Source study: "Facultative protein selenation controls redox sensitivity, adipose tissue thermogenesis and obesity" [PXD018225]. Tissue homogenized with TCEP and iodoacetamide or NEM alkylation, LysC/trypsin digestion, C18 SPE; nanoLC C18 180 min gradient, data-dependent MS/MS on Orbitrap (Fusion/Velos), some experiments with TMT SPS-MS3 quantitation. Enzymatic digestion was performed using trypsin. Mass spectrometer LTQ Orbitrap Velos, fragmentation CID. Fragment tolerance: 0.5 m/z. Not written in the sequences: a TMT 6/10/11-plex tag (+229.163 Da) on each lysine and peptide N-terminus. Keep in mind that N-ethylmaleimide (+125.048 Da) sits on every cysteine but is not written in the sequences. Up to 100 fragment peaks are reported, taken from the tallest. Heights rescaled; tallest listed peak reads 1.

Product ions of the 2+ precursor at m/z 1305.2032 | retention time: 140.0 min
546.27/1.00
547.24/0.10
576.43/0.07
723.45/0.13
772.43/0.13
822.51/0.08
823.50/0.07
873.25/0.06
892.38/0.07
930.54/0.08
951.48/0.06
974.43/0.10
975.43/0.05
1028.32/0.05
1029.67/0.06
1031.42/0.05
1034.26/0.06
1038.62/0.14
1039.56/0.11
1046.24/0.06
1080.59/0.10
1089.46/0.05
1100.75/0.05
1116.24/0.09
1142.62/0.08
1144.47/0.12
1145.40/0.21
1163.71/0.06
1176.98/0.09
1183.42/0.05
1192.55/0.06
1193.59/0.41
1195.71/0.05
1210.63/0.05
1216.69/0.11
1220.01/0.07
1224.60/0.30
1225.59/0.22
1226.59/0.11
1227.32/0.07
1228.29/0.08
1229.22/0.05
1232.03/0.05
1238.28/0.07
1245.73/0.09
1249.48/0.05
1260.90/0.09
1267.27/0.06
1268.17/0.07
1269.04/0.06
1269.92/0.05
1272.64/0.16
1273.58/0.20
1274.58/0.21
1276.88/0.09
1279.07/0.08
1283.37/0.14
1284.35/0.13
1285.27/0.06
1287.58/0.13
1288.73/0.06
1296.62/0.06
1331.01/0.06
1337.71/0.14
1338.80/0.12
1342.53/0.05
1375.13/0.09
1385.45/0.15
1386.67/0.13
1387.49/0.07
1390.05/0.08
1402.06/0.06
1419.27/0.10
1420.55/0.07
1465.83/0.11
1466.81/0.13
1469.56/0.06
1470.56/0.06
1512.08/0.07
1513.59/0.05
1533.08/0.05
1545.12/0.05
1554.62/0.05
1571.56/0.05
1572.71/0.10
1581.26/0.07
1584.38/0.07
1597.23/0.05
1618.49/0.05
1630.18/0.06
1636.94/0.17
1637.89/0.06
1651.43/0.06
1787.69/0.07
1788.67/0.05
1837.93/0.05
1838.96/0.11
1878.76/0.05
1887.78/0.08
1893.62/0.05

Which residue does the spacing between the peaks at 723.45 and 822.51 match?
The step is 99.06; valine (V) has residue mass 99.07 and matches it.

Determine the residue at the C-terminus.
Lysine, i.e. K.

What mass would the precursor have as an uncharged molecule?
Neutral mass: 2608.392 Da; formula: (m/z − 1.00728) × 2.

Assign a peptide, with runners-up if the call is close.
1. GGSDPETTGIQIWSEVFTVK (0.99)

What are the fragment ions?
- b4, 546.27
- b4 M+1, 547.24
- y3, 576.43
- y4, 723.45
- b6, 772.43
- y5, 822.51
- y6, 951.48
- b8, 974.43
- b8 M+1, 975.43
- b9, 1031.42
- y7, 1038.62
- y7 M+1, 1039.56
- b10, 1144.47
- y8, 1224.60
- y8 M+1, 1225.59
- b11, 1272.64
- y9, 1337.71
- y9 M+1, 1338.80
- y10, 1465.83
- y14, 1837.93

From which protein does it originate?
Atlastin-3 (Atl3, Q91YH5), residues 110 to 129.

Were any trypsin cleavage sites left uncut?
No, none.

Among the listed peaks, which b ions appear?
b4, b6, b8, b9, b10 and b11.